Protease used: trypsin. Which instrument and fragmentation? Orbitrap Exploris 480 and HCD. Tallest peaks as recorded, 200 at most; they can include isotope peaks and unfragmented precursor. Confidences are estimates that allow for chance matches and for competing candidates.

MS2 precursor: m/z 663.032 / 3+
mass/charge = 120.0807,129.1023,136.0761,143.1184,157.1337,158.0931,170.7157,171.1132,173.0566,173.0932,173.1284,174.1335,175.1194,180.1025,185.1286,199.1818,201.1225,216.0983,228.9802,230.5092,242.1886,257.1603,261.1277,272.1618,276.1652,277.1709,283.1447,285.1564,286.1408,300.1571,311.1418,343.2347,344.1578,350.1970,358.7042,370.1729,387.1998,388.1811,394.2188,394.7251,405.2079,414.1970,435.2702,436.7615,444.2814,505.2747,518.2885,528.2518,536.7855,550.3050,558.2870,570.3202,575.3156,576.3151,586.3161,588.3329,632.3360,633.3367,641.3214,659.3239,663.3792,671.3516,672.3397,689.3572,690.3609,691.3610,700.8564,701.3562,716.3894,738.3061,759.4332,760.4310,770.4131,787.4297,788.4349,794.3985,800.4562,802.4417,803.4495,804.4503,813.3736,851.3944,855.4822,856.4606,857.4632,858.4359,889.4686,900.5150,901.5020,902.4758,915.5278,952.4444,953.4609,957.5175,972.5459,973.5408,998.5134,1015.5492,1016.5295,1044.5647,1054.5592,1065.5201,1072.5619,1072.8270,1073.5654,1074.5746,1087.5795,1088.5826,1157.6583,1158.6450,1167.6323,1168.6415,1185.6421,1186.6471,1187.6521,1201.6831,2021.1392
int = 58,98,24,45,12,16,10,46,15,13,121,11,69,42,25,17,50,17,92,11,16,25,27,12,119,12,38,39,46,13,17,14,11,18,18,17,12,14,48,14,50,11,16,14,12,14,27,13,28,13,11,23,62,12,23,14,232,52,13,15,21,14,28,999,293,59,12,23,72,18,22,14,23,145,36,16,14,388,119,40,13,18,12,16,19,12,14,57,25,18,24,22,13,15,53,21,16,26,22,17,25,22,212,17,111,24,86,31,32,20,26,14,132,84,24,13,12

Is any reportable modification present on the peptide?
None.

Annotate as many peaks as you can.
143.1184 [internal-GL-CO]; 157.1337 [internal-AL-CO]; 158.0931 [y1-NH3]; 171.1132 [internal-GL]; 173.0566 [internal-DG]; 175.1194 [y1]; 185.1286 [internal-AL]; 216.0983 [internal-SQ]; 242.1886 [b2]; 276.1652 [y2]; 277.1709 [y2 isotope]; 285.1564 [internal-LGGG]; 286.1408 [internal-LDG]; 300.1571 [internal-ALD]; 343.2347 [b3]; 344.1578 [internal-GSQA]; 358.7042 [b7^2+]; 387.1998 [y3-H2O]; 388.1811 [y3-NH3]; 394.2188 [b8^2+]; 405.2079 [y3]; 444.2814 [b4]; 518.2885 [y4]; 536.7855 [b11^2+]; 558.2870 [y5-NH3]; 570.3202 [b6-H2O]; 575.3156 [y5]; 576.3151 [y5 isotope]; 588.3329 [b6]; 632.3360 [y6]; 633.3367 [y6 isotope]; 671.3516 [y7-H2O]; 672.3397 [y7-NH3]; 689.3572 [y7]; 690.3609 [y7 isotope]; 691.3610 [y7 2nd isotope]; 716.3894 [b7]; 759.4332 [a8]; 760.4310 [a8 isotope]; 770.4131 [b8-NH3]; 787.4297 [b8]; 788.4349 [b8 isotope]; 802.4417 [y8]; 803.4495 [y8 isotope]; 804.4503 [y8 2nd isotope]; 856.4606 [b18^2+]; 900.5150 [b9]; 915.5278 [y9]; 972.5459 [y10]; 973.5408 [y10 isotope]; 998.5134 [b10-NH3]; 1015.5492 [b10]; 1044.5647 [a11]; 1054.5592 [b11-H2O]; 1072.5619 [b11]; 1073.5654 [b11 isotope]; 1074.5746 [b11 2nd isotope]; 1087.5795 [y11]; 1088.5826 [y11 isotope]; 1157.6583 [a12]; 1167.6323 [b12-H2O]; 1168.6415 [b12-H2O isotope]; 1185.6421 [b12]; 1186.6471 [b12 isotope]; 1187.6521 [b12 2nd isotope]

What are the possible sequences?
  KITTGSQALDGLLGGGIETR 99%

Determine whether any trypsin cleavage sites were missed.
Uncut after K1; total 1.

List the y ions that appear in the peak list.
y1, y2, y3, y4, y5, y6, y7, y8, y9, y10 and y11.